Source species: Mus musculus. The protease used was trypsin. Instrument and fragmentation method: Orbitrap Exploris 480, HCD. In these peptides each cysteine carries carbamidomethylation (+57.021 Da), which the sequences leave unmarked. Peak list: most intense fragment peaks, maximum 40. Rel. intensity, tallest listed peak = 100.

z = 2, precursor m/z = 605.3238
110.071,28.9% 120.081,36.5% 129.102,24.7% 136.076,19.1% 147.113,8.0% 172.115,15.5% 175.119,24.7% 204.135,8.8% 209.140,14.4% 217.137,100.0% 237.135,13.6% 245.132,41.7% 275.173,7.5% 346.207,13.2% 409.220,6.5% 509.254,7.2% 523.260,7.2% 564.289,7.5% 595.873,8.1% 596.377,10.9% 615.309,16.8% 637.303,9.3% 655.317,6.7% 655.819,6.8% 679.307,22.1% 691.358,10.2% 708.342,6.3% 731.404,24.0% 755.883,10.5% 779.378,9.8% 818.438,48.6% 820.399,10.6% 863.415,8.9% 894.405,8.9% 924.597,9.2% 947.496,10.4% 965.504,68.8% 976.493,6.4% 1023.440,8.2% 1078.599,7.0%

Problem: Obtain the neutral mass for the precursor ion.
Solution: Computed: 1208.633 Da. Method: (m/z − 1.00728) × 2.

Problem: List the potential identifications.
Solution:
#1 MLFSGTNIAAGK - 90%

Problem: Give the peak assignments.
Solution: imm F = 120.081, y1-H2O = 129.102, y1 = 147.113, y2 = 204.135, a2 = 217.137, b2 = 245.132, y3 = 275.173, y4 = 346.207, b6 = 637.303, y8 = 731.404, y9 = 818.438, y10-H2O = 947.496, y10 = 965.504, y11 = 1078.599

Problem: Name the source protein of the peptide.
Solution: Sarcoplasmic/endoplasmic reticulum calcium ATPase 1 (Atp2a1, Q8R429), residues 207 to 218; number of other genes with the same peptide: 1.